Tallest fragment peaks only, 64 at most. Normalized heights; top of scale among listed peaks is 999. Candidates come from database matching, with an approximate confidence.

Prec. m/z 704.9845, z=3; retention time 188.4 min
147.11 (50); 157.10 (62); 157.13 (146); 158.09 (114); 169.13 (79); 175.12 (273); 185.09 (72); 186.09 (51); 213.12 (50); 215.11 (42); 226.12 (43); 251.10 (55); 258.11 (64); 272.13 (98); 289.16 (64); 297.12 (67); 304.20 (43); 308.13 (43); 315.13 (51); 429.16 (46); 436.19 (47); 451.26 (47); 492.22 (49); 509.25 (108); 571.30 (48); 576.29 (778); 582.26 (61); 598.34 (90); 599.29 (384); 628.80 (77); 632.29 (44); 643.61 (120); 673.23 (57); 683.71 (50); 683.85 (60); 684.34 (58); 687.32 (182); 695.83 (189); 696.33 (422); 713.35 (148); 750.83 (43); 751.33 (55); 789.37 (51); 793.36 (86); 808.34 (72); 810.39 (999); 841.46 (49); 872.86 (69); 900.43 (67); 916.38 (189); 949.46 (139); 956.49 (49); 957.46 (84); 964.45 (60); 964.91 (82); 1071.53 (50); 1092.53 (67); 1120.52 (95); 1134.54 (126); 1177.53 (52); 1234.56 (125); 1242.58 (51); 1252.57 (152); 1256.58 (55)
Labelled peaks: 157.13 (a2) | 158.09 (y1-NH3) | 175.12 (y1) | 429.16 (int(PSED)) | 451.26 (y3) | 598.34 (y4) | 628.80 (y10++) | 643.61 (y16+++) | 673.23 (int(PSEDED)) | 696.33 (y5-NH3) | 713.35 (y5) | 750.83 (y12++) | 751.33 (y12++ M+1) | 808.34 (y13++) | 841.46 (y6) | 872.86 (y14++) | 916.38 (y15++) | 956.49 (y7) | 964.91 (y16++) | 1071.53 (y8) | 1256.58 (y10)
Ranking:
1) ALPSEDEDGQDDKDFYLR	high
PTMs: none
Calculated monoisotopic mass: 2111.9284 Da
Precursor error: +1.6 ppm
Explained intensity: 30%
Precursor neutral mass: 2111.932 Da
Residues whose order the peaks leave open: A1-L2, E7-D8, G9-Q10, Y16-L17

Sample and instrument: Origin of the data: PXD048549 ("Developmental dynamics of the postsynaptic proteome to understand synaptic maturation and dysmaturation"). Species listed for the study: Callithrix jacchus and Mus musculus. Conditions of this sample: health: normal; time: adult; extract: postsynaptic density fraction. The digesting enzyme was trypsin. Note that the data were acquired on Q Exactive HF-X with HCD fragmentation.